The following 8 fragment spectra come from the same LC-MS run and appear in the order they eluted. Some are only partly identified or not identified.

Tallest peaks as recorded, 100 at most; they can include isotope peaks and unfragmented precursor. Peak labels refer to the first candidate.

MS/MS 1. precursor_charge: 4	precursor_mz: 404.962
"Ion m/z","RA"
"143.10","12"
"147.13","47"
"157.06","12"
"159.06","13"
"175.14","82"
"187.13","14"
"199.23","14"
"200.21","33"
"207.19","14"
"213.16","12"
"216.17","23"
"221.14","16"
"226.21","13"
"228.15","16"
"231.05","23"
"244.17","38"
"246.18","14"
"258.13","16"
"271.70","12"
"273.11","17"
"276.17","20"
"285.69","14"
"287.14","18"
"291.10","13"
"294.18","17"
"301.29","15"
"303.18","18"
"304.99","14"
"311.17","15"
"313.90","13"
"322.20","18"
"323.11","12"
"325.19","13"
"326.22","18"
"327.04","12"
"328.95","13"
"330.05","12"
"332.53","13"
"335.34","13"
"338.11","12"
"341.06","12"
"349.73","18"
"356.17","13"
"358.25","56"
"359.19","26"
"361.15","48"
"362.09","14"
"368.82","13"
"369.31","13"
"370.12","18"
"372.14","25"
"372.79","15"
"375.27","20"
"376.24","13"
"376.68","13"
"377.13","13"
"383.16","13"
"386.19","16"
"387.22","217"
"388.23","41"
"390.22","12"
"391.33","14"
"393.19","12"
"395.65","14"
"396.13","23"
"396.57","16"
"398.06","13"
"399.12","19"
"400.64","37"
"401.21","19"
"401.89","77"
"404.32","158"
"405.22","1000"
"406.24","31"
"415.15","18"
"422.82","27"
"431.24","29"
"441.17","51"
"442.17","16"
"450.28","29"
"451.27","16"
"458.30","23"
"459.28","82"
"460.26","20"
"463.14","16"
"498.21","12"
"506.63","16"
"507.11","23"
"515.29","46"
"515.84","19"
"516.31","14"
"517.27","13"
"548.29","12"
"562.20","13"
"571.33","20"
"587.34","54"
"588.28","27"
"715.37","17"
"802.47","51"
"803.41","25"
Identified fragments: y1 +K 147.13, y2 +R 303.18, y3 +F 450.28, y4 +H 587.34, y5 +Q 715.37, y6 +S 802.47, y6²⁺ 401.89, y7²⁺ +L 458.30, y8²⁺ +N 515.29, y9³⁺ +E 387.22, b2 +RS 244.17, b3 +N 358.25, b4 +T 459.28, a2 216.17, a4 431.24, precursor-H2O⁴⁺ 400.64, b4+i 460.26, y6+i 803.41
Peptide matches:
1. RSNTENLSQHFRK (99%)
Explained intensity: 26%
Precursor neutral mass: 1615.819 Da

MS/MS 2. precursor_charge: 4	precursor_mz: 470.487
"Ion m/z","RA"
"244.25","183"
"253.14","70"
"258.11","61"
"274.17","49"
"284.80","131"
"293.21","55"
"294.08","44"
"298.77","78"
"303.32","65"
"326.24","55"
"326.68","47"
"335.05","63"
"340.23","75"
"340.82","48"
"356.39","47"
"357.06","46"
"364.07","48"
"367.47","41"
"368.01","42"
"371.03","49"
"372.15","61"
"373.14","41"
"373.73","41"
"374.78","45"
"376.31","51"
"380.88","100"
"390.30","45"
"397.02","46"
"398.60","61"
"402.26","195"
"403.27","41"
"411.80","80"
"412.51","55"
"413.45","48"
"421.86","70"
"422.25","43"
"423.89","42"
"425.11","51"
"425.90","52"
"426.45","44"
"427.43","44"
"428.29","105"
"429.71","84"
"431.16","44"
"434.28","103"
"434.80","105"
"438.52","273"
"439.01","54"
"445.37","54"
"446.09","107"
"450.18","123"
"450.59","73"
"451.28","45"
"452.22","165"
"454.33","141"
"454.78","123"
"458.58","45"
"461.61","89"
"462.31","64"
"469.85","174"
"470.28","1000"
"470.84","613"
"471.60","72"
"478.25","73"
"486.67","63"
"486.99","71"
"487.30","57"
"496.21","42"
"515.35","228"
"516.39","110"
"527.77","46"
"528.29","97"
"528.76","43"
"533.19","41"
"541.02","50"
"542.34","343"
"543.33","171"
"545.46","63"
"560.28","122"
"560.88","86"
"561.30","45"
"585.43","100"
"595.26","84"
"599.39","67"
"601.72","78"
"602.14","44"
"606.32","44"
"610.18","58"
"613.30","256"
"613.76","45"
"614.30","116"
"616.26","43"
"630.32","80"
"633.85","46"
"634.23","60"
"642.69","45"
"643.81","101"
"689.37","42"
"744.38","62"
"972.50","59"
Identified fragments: y3 +VRK 402.26, y4 +L 515.35, y5 +D 630.32, y6 +N 744.38, y8 +NN 972.50, y8²⁺ 486.99, y9²⁺ +M(ox) 560.28, y10²⁺ +M(ox) 633.85, b4 428.29, b5 +N 542.34, b6 +A 613.30, b8²⁺ +M(ox)M(ox) 454.33, b2-NH3 253.14, y3+i 403.27
Peptide matches:
1. LRASNAM(ox)M(ox)NNNDLVRK (99%)
Explained intensity: 19%
Precursor neutral mass: 1877.919 Da

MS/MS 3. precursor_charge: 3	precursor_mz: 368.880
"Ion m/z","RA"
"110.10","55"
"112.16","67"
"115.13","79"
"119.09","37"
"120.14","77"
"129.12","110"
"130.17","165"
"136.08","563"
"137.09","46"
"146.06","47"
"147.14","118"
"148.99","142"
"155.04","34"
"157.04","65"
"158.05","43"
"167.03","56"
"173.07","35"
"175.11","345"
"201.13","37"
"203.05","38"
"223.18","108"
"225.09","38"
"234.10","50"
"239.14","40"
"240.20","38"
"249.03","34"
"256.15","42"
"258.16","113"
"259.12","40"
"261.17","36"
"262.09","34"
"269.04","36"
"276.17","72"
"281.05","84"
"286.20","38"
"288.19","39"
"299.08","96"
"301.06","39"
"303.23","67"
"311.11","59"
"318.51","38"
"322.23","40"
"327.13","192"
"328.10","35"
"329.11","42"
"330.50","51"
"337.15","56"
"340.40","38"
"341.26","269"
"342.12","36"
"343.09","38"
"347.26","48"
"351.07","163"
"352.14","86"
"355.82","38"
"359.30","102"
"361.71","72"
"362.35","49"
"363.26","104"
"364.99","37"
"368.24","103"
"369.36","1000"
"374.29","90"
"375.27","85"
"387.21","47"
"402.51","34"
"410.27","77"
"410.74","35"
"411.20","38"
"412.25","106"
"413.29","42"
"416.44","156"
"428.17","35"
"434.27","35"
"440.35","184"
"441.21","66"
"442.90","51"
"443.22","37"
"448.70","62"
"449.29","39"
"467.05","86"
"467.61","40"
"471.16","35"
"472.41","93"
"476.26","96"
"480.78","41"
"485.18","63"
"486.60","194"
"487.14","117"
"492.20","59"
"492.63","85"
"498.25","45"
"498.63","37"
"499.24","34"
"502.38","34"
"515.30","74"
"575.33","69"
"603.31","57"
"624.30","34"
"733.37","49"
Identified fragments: y1 +R 175.11, y3 +GA 303.23, y4 +A 374.29, y5 +Q 502.38, b3 +RLA 341.26, b4 +V 440.35, b5 +Y 603.31, a1 129.12, Imm-Y 136.08, b4+i 441.21
Peptide matches:
1. RLAVYQAGAR (80%)
Precursor neutral mass: 1103.618 Da

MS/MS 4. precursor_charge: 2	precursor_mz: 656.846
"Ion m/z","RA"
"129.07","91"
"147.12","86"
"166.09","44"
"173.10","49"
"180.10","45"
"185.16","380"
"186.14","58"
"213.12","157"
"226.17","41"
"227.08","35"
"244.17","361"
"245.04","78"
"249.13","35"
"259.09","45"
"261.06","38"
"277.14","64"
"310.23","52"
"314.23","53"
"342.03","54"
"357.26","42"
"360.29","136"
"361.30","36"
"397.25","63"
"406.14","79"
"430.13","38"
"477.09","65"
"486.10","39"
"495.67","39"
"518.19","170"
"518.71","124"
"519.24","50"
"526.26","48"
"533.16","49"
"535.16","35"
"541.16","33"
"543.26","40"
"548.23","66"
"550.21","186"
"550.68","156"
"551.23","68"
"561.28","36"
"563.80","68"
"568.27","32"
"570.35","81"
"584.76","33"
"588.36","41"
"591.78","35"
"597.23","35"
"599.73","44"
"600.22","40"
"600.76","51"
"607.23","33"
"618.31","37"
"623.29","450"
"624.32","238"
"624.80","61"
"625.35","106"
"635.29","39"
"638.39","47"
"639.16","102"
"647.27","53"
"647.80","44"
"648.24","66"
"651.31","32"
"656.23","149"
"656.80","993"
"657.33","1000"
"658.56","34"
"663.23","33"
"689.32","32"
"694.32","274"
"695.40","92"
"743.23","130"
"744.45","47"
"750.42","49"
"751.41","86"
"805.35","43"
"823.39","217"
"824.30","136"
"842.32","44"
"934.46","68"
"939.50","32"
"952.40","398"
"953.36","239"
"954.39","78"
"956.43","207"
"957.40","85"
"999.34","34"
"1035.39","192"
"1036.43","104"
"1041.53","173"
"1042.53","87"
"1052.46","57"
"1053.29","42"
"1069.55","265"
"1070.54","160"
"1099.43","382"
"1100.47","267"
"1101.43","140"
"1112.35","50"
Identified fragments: y1 +K 147.12, y2 +P 244.17, y3 +L 357.26, y5 +VN 570.35, y9 1069.55, y10²⁺ +G 563.80, b8 842.32, b9 +N 956.43, y1-H2O 129.07, b9-NH3 939.50, b10-NH3 1052.46, precursor-H2O²⁺ 647.80, b9+i 957.40, b10-NH3+i 1053.29, y9+i 1070.54
Peptide matches:
1. GEGREVDVNLPK (90%)
Explained intensity: 14%
Precursor neutral mass: 1311.677 Da

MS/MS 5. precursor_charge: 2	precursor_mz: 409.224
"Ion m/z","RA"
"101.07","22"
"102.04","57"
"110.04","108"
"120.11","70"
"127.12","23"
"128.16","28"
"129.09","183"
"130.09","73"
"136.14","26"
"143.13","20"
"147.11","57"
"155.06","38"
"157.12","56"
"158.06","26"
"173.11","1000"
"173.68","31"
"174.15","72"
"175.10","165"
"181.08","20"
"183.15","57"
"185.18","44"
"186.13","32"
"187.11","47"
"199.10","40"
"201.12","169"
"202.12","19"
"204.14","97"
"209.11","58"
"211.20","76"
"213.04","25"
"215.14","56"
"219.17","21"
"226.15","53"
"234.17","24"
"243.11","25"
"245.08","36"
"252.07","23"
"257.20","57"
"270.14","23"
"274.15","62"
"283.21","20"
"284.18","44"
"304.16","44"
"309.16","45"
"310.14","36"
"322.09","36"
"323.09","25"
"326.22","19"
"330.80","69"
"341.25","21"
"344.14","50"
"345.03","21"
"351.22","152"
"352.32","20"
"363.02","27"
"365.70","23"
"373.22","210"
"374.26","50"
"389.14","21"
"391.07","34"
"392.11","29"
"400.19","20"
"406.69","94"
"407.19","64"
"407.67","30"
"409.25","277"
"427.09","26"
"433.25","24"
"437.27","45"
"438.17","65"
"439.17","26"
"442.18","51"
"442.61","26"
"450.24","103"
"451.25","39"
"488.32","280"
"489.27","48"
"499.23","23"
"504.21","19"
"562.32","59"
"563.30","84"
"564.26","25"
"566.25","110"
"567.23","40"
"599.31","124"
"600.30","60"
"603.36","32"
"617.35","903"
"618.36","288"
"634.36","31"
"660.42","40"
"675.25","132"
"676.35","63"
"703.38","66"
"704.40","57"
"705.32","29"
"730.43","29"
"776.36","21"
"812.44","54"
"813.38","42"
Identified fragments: y1 +R 175.10, y2 +V 274.15, y3 +V 373.22, y4 +D 488.32, y5 +E 617.35, y6 +L 730.43, b2 +SL 201.12, y1-H2O 157.12, y2-NH3 257.20, y5-H2O 599.31, b2-H2O 183.15, a2 173.11, y3+i 374.26, y4+i 489.27, y5+i 618.36
Peptide matches:
1. SLEDVVR (95%)
Explained intensity: 46%
Precursor neutral mass: 816.433 Da

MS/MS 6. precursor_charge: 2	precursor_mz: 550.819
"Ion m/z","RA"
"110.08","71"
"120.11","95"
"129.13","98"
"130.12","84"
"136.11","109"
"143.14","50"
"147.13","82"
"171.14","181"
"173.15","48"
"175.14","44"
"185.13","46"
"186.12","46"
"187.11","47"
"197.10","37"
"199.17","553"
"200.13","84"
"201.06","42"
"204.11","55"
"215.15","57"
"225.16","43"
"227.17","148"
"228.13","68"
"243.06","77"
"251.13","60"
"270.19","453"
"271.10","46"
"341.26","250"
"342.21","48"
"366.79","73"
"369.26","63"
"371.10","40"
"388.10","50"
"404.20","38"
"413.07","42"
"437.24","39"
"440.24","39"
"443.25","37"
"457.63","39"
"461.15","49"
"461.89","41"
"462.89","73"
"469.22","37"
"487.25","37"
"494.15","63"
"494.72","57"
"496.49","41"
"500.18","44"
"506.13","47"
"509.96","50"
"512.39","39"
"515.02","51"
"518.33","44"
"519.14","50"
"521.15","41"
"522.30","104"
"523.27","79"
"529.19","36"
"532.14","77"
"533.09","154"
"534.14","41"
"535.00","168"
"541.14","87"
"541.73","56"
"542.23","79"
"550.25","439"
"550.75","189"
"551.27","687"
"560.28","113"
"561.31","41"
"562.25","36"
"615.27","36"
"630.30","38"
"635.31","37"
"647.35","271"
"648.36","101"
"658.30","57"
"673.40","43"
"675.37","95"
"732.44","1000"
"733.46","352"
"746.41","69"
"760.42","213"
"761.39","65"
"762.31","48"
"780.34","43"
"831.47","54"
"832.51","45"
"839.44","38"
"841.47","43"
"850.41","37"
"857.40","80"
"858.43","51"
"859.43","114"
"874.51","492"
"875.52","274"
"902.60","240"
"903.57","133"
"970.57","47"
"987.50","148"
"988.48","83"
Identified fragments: y1 +K 147.13, y5 560.28, y6 +S 647.35, y7 +L 760.42, y8 +N 874.51, y9 +L 987.50, b2 +IL 227.17, b3 +N 341.26, b8 841.47, y1-H2O 129.13, y6-NH3 630.30, y8-NH3 857.40, y9-NH3 970.57, b4-NH3 437.24, a2 199.17, y5+i 561.31, y6+i 648.36, y7+i 761.39, y8-NH3+i 858.43, y8+i 875.52, y9+i 988.48
Peptide matches:
1. ILNLSGNELK (95%)
Explained intensity: 29%
Precursor neutral mass: 1099.623 Da

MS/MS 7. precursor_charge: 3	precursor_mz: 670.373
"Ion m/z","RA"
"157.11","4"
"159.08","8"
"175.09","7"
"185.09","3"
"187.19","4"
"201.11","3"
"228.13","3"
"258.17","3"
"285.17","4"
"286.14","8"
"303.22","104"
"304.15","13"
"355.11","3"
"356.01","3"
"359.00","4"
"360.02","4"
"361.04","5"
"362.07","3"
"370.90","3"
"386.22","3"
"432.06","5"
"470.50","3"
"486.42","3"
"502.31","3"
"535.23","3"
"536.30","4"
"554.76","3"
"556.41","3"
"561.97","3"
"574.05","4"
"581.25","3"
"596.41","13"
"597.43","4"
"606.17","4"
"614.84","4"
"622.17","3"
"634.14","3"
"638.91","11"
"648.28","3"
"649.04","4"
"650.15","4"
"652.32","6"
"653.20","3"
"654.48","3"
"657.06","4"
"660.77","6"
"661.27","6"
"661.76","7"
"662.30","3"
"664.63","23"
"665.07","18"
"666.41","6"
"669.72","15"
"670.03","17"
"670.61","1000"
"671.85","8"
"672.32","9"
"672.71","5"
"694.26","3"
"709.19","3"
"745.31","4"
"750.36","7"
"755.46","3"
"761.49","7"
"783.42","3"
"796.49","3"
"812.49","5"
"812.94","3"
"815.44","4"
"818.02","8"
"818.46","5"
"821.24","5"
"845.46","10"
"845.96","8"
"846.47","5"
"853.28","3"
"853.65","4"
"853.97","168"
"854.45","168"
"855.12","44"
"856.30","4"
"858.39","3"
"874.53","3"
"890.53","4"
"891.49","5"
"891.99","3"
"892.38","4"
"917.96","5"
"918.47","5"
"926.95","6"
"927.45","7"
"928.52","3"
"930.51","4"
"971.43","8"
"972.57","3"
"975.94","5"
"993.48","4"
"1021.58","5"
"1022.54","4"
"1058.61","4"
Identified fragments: y1 +R 175.09, y2 +Q 303.22, y15²⁺ 812.49, b6 596.41, b8 +PG 750.36, b11 +LSA 1021.58, b14²⁺ +PGR 666.41, b17²⁺ +LFD 854.45, precursor-H2O³⁺ 664.63, b6+i 597.43, b11+i 1022.54
Peptide matches:
1. RASAPLPGLSAPGRLFDQR (99%)
Explained intensity: 17%
Precursor neutral mass: 2008.097 Da

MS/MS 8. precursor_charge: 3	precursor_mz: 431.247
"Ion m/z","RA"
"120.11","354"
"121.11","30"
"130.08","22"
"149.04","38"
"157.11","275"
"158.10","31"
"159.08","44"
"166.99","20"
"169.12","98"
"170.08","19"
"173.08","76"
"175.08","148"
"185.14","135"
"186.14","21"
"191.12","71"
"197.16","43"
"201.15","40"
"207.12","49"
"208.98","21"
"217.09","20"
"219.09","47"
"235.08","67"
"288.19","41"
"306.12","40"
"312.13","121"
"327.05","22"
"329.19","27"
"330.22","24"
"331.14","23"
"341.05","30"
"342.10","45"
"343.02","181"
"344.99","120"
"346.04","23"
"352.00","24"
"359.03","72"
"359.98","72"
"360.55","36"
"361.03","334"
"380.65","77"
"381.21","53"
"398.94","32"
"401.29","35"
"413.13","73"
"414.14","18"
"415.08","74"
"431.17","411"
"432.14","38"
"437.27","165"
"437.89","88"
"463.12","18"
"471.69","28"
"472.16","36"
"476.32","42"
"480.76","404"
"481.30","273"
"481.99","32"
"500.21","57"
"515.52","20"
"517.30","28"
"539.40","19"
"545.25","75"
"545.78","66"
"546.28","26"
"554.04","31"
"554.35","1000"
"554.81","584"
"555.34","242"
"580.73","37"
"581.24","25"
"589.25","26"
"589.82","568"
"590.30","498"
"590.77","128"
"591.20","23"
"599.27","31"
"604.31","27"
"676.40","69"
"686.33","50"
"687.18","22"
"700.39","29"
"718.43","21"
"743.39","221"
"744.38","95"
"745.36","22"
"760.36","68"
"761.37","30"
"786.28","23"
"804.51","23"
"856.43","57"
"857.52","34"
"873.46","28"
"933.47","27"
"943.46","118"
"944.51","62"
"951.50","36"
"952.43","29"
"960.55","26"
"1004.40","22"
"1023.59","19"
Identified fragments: y1 +R 175.08, y3 +WR 517.30, y6 +GSV 760.36, y7 +L 873.46, y7²⁺ 437.27, y8 +S 960.55, y8²⁺ 480.76, y9²⁺ +F 554.35, y10²⁺ +A 589.82, b2 +LA 185.14, b6 589.25, b7 +S 676.40, y6-NH3 743.39, a2 or y1-H2O 157.11, b9-H2O or y8-NH3 943.46, Imm-F 120.11, Imm-W 159.08, y6-NH3+i 744.38, y6+i 761.37
Peptide matches:
1. LAFSLGSVWRR (99%)
Explained intensity: 40%
Precursor neutral mass: 1290.719 Da

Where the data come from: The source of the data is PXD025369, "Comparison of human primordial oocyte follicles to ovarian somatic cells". The material is from Homo sapiens. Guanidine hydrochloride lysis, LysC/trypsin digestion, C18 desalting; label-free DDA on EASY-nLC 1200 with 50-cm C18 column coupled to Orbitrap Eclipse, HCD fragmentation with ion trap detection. Sample details: clinical group: ovarian surgery patients. Cleavage enzyme: trypsin. Spectra were recorded on Orbitrap Eclipse using HCD fragmentation. Fragment masses are of low resolution, good to about 0.5 m/z.